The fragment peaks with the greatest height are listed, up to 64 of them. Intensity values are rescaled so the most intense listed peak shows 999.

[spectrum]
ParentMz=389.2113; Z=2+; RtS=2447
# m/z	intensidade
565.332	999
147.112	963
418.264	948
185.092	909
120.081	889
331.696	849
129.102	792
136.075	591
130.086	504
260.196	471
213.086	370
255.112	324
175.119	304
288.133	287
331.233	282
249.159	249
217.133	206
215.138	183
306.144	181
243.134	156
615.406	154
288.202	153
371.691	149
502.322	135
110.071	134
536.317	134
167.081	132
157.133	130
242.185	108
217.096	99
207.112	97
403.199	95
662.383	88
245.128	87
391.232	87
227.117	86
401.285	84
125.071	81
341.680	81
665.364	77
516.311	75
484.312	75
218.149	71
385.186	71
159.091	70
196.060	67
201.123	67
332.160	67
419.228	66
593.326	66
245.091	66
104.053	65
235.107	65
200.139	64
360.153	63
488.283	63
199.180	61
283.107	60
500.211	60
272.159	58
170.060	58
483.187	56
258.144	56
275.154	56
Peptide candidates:
1) DPFSALK | 0.99
Chemical formula: C36H56N8O11
Theoretical neutral mass: 776.4069 Da
Explained intensity: 68%
Bond coverage: 6 of 6
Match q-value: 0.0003
Protein: Bifunctional epoxide hydrolase 2-like (LOC116301187, A0A6P8IH33)
Order taken from the database: none
Fragment annotation: 565.332 -> y5+, 147.112 -> y1+, 418.264 -> y4+, 185.092 -> a2+, 120.081 -> Imm-F, 331.696 -> y6++, 129.102 -> y1-H2O+, 130.086 -> y1-NH3+, 260.196 -> y2+, 213.086 -> b2+, 288.133 -> int FSA-H2O, 331.233 -> y3+, 217.133 -> int PF-CO, 306.144 -> int FSA, 242.185 -> y2-H2O+, 217.096 -> int FS-H2O, 207.112 -> int FS-CO, 403.199 -> int PFSA, 662.383 -> y6+, 245.128 -> int PF, 201.123 -> y4-NH3++, 332.160 -> a3+, 419.228 -> int FSAL, 235.107 -> int FS, 360.153 -> b3+, 500.211 -> b5-H2O+, 272.159 -> int SAL

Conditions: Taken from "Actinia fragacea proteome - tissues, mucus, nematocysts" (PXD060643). Species: Actinia fragacea. Experimental condition: material: nematocysts; extract: SDT buffer protein extract, trypsin digest. Protease: trypsin. Spectra from Q Exactive HF.